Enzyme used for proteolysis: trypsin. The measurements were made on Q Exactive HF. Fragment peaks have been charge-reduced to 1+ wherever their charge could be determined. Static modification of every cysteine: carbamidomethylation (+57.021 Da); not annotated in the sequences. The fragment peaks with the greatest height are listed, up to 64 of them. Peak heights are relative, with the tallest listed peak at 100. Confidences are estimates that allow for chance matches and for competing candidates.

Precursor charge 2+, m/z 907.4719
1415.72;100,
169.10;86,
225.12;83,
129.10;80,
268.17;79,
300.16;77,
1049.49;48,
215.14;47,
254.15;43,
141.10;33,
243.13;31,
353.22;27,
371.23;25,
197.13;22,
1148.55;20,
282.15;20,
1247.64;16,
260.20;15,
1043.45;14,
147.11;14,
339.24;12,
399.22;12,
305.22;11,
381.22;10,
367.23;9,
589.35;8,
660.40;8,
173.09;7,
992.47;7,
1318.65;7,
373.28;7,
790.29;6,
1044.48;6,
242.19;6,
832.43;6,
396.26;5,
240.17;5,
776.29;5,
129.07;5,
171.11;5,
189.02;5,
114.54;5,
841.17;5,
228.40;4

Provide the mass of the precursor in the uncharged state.
(m/z − 1.00728) × 2 = 1812.929 Da.

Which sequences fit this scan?
ELGVPAVVGCGDATDILK
Confidence: high
Runners-up: -

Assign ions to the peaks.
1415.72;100 [y14],
169.10;86 [internal PA],
225.12;83 [b2-H2O],
129.10;80 [y1-H2O],
268.17;79 [internal VPA],
300.16;77 [b3],
1049.49;48 [y10],
215.14;47 [a2],
254.15;43 [internal GVP],
141.10;33 [internal PA-CO],
243.13;31 [b2],
353.22;27 [?],
371.23;25 [a4],
197.13;22 [internal VP],
1148.55;20 [?],
282.15;20 [b3-H2O],
1247.64;16 [y12],
260.20;15 [y2],
1043.45;14 [?],
147.11;14 [y1],
339.24;12 [?],
399.22;12 [b4],
305.22;11 [?],
381.22;10 [b4-H2O],
367.23;9 [internal LGVP],
589.35;8 [y5],
660.40;8 [y6],
173.09;7 [internal AT],
992.47;7 [y9],
1318.65;7 [?],
373.28;7 [y3],
790.29;6 [?],
1044.48;6 [?],
242.19;6 [y2-H2O],
832.43;6 [y8],
396.26;5 [?],
240.17;5 [?],
776.29;5 [?],
129.07;5 [?],
171.11;5 [internal LG],
189.02;5 [?],
114.54;5 [?],
841.17;5 [?],
228.40;4 [?]

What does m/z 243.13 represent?
Assignment for m/z 243.13: b2, i.e. the first 2 residues (EL), charge 1+.